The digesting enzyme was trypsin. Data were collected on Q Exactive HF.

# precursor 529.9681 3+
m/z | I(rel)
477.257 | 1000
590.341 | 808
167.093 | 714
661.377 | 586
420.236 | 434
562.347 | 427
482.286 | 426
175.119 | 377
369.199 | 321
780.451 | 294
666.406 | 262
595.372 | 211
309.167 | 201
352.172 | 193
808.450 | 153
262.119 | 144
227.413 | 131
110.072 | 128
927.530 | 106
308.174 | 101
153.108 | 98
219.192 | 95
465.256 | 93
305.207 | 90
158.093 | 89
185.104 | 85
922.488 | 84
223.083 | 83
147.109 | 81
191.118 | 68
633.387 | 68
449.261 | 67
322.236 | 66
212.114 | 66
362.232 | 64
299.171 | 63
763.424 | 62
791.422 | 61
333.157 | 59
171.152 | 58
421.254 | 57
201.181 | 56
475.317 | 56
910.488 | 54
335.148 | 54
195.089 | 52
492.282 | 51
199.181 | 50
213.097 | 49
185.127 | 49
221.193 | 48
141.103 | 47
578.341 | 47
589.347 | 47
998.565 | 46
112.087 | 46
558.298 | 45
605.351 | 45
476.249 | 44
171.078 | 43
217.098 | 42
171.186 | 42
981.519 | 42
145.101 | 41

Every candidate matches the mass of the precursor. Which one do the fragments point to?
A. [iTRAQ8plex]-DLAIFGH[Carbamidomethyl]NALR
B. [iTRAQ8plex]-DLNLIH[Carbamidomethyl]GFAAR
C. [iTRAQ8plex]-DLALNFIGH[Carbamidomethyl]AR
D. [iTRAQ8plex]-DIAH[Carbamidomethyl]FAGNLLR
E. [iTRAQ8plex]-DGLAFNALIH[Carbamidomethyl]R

E - [iTRAQ8plex]-DGLAFNALIH[Carbamidomethyl]R. b and y ion matches: 2 for A, 2 for B, 2 for C, 2 for D and 15 for E.

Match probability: 0.90
Peak identities:
mz,ion
110.072,Imm-H
112.087,Imm-R-NH3
158.093,y1-NH3
175.119,y1
185.104,y2²⁺
185.127,internal LA
262.119,internal FN
299.171,internal NAL
308.174,internal IH[Carbamidomethyl]
333.157,internal AFN
352.172,y2-NH3
369.199,y2
420.236,b1
421.254,internal LIH[Carbamidomethyl]
449.261,a2
465.256,y3-NH3
477.257,b2
482.286,y3
562.347,a3
578.341,y4-NH3
590.341,b3
595.372,y4
633.387,a4
661.377,b4
666.406,y5
763.424,y6-NH3
780.451,y6
808.450,b5
910.488,y7-NH3
922.488,b6
927.530,y7
981.519,y8-NH3
998.565,y8